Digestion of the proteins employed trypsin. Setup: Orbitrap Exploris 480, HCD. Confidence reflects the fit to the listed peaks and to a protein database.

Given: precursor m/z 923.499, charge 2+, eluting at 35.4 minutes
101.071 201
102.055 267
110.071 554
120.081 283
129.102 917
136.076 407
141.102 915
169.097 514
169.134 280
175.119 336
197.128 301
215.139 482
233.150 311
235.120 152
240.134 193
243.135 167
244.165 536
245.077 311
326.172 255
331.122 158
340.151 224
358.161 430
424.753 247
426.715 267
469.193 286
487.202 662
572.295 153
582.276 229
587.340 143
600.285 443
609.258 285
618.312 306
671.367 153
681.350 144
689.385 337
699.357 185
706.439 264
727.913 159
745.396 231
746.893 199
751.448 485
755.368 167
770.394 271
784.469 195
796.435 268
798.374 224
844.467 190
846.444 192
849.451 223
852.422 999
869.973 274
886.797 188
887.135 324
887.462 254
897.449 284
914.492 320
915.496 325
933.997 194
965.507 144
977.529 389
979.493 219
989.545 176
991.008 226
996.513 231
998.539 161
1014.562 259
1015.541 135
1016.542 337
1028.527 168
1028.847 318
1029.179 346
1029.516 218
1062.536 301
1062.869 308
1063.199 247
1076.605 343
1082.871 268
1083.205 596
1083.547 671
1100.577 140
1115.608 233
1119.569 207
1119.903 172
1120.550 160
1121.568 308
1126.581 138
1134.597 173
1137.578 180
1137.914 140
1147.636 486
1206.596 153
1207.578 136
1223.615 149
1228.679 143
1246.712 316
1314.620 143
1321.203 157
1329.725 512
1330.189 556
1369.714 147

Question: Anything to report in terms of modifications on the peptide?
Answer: Negative.

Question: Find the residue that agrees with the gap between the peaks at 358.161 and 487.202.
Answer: Taking the difference yields 129.041, in agreement with glutamate (E), residue mass 129.043.

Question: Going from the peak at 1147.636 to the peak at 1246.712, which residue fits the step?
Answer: The step is 99.076; valine (V) has residue mass 99.068 and matches it.

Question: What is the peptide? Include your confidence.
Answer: EIDELVAVKEKDIMTI
Match confidence: firm, 99%

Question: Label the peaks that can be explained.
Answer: a1 = 102.055; a2 = 215.139; y2 = 233.150; b2 = 243.135; b3-H2O = 340.151; b3 = 358.161; b4-H2O = 469.193; b4 = 487.202; a5 = 572.295; b5-H2O = 582.276; b5 = 600.285; b6-H2O = 681.350; b6 = 699.357; b7 = 770.394; y7 = 849.451; precursor-H2O^2+ = 914.492; y8 = 977.529; y9 = 1076.605; b10 = 1126.581; y10 = 1147.636; y11-H2O = 1228.679; y11 = 1246.712; b12 = 1369.714

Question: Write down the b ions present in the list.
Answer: b2, b3, b4, b5, b6, b7, b10 and b12.

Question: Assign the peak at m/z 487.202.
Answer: m/z 487.202 corresponds to b4, i.e. the first 4 residues (EIDE), charge 1+.

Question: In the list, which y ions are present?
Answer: y2, y7, y8, y9, y10 and y11.

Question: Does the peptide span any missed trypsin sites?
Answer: The peptide has 2, after K9 and K11.